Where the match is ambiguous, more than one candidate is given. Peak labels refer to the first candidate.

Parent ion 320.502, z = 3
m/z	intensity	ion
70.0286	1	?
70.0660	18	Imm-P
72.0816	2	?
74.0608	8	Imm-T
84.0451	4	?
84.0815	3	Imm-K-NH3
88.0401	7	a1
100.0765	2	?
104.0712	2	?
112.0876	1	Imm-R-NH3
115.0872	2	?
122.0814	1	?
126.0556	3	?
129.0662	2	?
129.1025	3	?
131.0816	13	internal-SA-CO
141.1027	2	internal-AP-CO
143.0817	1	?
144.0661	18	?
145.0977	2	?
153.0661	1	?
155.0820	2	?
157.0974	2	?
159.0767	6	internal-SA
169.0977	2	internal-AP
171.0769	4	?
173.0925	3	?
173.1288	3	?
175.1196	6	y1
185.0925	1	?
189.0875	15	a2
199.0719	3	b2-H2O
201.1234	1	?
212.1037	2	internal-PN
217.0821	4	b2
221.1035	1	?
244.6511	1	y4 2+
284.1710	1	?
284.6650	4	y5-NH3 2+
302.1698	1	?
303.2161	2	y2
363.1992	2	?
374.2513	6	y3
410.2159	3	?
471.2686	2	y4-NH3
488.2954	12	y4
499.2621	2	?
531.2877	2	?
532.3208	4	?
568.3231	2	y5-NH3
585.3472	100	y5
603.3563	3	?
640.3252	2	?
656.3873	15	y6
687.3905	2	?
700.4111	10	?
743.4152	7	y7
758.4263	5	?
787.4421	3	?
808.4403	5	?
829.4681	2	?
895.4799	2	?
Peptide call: DTSAPNAKR
Conf.: near certain, 99%
PTMs: none; Elemental formula: C38H66N14O15

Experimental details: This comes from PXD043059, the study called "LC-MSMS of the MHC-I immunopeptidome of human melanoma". This one is from Homo sapiens. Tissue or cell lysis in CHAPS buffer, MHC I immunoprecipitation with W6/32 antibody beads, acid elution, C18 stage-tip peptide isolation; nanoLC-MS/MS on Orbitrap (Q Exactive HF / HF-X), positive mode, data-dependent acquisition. Sample conditions: extract: MHC class I immunoprecipitated peptides. Keep in mind that nobody digested this sample with a protease before measuring it.